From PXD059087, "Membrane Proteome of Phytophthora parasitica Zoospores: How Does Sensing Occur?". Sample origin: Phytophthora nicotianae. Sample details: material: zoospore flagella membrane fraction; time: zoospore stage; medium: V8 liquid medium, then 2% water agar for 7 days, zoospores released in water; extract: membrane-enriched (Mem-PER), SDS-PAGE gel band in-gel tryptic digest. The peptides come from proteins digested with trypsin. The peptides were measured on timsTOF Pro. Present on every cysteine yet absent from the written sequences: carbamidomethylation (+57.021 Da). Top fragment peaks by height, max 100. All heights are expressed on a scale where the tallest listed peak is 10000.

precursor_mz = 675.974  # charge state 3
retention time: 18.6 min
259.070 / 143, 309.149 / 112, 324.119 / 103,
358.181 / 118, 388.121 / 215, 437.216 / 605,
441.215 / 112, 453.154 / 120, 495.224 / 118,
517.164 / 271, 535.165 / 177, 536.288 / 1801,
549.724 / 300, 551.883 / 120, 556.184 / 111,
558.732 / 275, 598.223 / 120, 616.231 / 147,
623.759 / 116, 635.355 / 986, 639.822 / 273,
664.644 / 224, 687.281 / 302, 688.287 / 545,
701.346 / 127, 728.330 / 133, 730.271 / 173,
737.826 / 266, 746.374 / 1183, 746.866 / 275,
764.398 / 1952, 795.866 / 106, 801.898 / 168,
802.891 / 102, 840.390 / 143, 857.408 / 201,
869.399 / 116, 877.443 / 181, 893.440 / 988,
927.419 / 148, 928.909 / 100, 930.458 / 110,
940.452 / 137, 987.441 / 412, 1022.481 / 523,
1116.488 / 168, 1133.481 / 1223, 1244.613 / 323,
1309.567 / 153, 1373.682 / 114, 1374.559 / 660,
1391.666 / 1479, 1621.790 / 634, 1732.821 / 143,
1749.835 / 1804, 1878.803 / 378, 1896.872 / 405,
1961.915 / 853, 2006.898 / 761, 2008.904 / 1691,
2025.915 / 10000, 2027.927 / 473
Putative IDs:
1. EM[Oxidation]EEVNKQQ[Deamidated]EEVVFDR (confidence 95%)
PTMs: oxidation on M2 and deamidation on Q9
Elemental formula: C84H132N22O34S
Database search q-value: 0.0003
Neutral mass: 2024.900 Da
Order not fixed by the main ion series: V5-N6, K7-Q8, F14-R16
Ions assigned: 388.121 = b3-H2O; 437.216 = y3; 517.164 = b4-H2O; 536.288 = y4; 558.732 = b9-NH3++; 616.231 = b5-H2O; 635.355 = y5; 639.822 = y10++; 687.281 = b11-H2O++; 730.271 = b6-H2O; 746.374 = y12++; 764.398 = y6; 801.898 = y13-H2O++; 893.440 = y7; 1022.481 = y8; 1133.481 = b9; 1732.821 = y14-NH3; 1749.835 = y14; 1896.872 = y15; 2025.915 = precursor